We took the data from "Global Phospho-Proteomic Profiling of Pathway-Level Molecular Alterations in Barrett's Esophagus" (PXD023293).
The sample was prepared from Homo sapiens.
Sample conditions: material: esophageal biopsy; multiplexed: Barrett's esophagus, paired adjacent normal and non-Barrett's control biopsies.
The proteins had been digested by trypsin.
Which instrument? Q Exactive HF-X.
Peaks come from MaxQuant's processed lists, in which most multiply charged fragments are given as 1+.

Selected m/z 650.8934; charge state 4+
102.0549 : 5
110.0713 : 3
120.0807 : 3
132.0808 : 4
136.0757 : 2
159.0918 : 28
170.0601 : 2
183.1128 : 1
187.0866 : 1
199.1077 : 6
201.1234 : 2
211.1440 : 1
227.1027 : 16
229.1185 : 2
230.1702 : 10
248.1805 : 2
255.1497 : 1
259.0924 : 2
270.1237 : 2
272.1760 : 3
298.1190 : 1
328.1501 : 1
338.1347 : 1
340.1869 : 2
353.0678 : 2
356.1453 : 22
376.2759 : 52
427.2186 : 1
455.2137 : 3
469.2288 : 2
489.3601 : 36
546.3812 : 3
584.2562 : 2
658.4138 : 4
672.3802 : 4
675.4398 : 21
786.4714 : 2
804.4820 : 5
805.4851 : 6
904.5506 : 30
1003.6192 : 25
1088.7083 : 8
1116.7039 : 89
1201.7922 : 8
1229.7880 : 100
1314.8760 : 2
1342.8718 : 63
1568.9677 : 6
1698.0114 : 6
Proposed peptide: (tmt)-TK(tmt)TDVLILPEEVEWIK(tmt)
Probability correct: 99%
Formula: C113[13C]12H205N22[15N]3O33
Calculated monoisotopic mass: 2599.5445 Da
Precursor mass error: -0.0 ppm
Species: Homo sapiens
Measured neutral mass: 2599.544 Da
Labelled peaks: 102.0549 immonium E | 159.0918 immonium W | 199.1077 internal PE-CO | 201.1234 internal EV-CO | 211.1440 internal LP | 227.1027 internal PE | 229.1185 internal EV | 230.1702 tag ion | 259.0924 internal EE | 338.1347 internal PEE-H2O | 340.1869 internal LPE | 356.1453 internal PEE | 376.2759 y1 | 455.2137 internal PEEV | 469.2288 internal LPEE | 489.3601 y2 | 584.2562 internal PEEVE | 658.4138 y3-NH3 | 675.4398 y3 | 786.4714 y4-H2O | 804.4820 y4 | 904.5506 b4 | 1003.6192 b5 | 1088.7083 a6 | 1116.7039 b6 | 1201.7922 a7 | 1229.7880 b7 | 1314.8760 a8 | 1342.8718 b8 | 1568.9677 b10 | 1698.0114 b11